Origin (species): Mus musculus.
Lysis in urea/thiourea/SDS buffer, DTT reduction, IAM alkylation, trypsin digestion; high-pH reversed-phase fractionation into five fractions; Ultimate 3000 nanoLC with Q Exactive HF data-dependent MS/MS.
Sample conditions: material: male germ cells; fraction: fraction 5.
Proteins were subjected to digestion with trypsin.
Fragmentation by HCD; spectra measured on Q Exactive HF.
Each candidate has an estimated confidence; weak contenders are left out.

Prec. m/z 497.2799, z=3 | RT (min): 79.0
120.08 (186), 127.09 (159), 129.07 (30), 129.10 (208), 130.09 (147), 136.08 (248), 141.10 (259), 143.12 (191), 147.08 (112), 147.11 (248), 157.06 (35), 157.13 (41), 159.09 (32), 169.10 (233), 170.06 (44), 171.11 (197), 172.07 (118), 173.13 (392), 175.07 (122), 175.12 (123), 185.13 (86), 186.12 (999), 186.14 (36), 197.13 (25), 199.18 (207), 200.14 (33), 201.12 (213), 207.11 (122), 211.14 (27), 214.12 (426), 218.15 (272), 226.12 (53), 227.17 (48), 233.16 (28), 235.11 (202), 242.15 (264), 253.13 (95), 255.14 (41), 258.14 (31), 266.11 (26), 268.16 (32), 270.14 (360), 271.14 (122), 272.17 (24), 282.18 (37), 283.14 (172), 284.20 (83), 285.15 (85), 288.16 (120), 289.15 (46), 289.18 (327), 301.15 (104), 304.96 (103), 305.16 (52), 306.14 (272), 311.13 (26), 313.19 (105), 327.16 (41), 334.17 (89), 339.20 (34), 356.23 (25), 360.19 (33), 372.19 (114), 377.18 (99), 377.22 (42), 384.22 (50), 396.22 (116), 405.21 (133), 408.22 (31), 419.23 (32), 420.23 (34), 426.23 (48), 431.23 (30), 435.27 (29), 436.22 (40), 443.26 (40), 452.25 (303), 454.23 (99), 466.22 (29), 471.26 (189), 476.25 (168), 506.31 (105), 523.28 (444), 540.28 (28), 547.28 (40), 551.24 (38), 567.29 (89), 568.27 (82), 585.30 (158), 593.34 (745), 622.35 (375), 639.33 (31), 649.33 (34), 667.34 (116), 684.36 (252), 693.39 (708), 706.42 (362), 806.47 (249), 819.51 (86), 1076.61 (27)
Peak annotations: {"a2": 186.12, "y7": 693.39, "y5": 523.28, "b2": 214.12, "y6": 622.35, "y3": 289.18, "y4": 452.25, "AYA internal": 306.14, "y2": 218.15, "AVA internal": 242.15, "b7": 684.36, "y8": 806.47, "immonium Y": 136.08, "y1": 147.11, "y2-NH3": 201.12, "y1-H2O": 129.10, "AY internal": 235.11, "LG internal": 171.11, "LG-CO internal": 143.12, "b5": 471.26, "b3-H2O": 283.14, "b6": 585.30, "y1-NH3": 130.09, "AVAY internal": 405.21, "AY-CO internal": 207.11, "GNV internal": 271.14, "GN internal": 172.07, "b4-H2O": 396.22, "b7-NH3": 667.34, "SLGN internal": 372.19, "b3": 301.15, "AYAA internal": 377.18, "b5-NH3": 454.23, "VAY internal": 334.17, "b6-H2O": 567.29, "LA internal": 185.13, "LGN internal": 285.15, "VLA internal": 284.20, "b6-NH3": 568.27, "LGNV internal": 384.22, "LA-CO internal": 157.13, "a5": 443.26, "y2-H2O": 200.14, "SLG internal": 258.14, "y11": 1076.61}
Peptide call: NVSLGNVLAVAYAAK
Certainty: very high
Modified residues: none | Calculated monoisotopic mass: 1488.8300 Da | Explained intensity: 63% | Cleavages seen: 13 of 14 | Neutral mass: 1488.818 Da